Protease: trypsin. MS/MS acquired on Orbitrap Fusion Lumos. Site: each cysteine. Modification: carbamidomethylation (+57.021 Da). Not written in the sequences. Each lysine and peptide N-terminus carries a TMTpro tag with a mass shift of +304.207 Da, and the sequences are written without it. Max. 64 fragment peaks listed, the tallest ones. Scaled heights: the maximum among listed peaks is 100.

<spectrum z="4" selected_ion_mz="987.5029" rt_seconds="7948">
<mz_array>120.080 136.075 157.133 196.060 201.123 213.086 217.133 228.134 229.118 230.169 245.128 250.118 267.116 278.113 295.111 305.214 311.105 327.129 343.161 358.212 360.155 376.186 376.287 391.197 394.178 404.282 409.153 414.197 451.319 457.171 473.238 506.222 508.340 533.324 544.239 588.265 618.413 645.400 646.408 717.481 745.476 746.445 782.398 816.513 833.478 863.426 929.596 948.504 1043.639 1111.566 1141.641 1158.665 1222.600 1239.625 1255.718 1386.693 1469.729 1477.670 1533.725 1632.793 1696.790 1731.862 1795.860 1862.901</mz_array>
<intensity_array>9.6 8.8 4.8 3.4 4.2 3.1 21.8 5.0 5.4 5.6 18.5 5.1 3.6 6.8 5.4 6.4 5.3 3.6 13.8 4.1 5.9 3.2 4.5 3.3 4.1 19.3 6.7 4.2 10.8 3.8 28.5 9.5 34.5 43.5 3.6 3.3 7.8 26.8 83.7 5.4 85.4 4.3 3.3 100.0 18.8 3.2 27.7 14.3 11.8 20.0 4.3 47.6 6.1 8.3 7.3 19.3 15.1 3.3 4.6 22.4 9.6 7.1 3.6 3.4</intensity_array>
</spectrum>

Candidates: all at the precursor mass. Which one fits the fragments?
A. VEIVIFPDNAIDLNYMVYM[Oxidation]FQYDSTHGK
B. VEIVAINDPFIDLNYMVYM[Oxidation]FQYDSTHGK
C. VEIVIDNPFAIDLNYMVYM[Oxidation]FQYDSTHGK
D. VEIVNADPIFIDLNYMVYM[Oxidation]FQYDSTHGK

Chosen: B (VEIVAINDPFIDLNYMVYM[Oxidation]FQYDSTHGK). b and y ions matched: 16 for A, 21 for B, 16 for C and 17 for D.

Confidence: 98%
Fragment annotation:
y1 +K 451.32
y2 +G 508.34
y3 +H 645.40
y4 +T 746.45
y5 +S 833.48
y6 +D 948.50
y7 +Y 1111.57
y8 +Q 1239.63
y9 +F 1386.69
y10 +M[Oxidation] 1533.73
y11 +Y 1696.79
y12 +V 1795.86
b1 +V 404.28
b2 +E 533.32
b3 +I 646.41
b4 +V 745.48
b5 +A 816.51
b6 +I 929.60
b7 +N 1043.64
b8 +D 1158.67
b9 +P 1255.72
y8-NH3 1222.60
y10-CH4SO 1469.73
y11-CH4SO 1632.79
y12-CH4SO 1731.86
y13-CH4SO 1862.90
b8-NH3 1141.64
a1 376.29
a3 618.41
a4 717.48
ID-CO internal 201.12
DP internal 213.09
PF-CO internal 217.13
IN internal 228.13
ID internal 229.12
PF internal 245.13
NY-CO internal 250.12
YM-CO internal 267.12
NY internal 278.11
YM internal 295.11
YM[Oxidation] internal 311.11
NDP internal 327.13
IND internal 343.16
PFI internal 358.21
DPF internal 360.16
FID internal 376.19
LNY internal 391.20
YMV internal 394.18
NYM internal 409.15
AIND internal 414.20
DPFI internal 473.24
DLNY internal 506.22
immonium F 120.08
immonium Y 136.08
tag ion 305.21